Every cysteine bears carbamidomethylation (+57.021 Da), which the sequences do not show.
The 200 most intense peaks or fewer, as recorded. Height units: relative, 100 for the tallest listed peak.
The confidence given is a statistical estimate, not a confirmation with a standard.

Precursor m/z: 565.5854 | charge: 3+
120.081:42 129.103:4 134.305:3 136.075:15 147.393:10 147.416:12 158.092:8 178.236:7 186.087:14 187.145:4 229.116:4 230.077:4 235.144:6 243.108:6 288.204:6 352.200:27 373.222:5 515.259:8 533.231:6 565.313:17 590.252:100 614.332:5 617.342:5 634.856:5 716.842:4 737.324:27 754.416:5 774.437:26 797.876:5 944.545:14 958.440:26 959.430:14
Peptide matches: {"TIHYVDGGDFGNRED": "firm, 99%"}
Monoisotopic mass: 1693.7332 Da
Error: +0.7 ppm
Matched intensity: 61%
Bonds covered: 7 of 14
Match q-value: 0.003
Measured neutral mass: 1693.734 Da
Annotation:
120.081,imm F
136.075,imm Y
187.145,a(2)
230.077,internal-DGG
352.200,b(3)
515.259,b(4)
533.231,y(4)
590.252,y(5)
614.332,b(5)
716.842,b(13)²⁺
737.324,y(6)
958.440,b(9)

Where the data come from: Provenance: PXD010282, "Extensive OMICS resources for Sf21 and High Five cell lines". The study's record names Spodoptera frugiperda and Trichoplusia ni. Conditions of this sample: strain: High Five; material: cells; extract: tryptic peptides, high pH reversed-phase prefractionated; method: MaxQuant Andromeda peak list, HCD FTMS. Digestion protease: trypsin. The peak lists were processed by MaxQuant, which moves fragments of known charge to their 1+ m/z.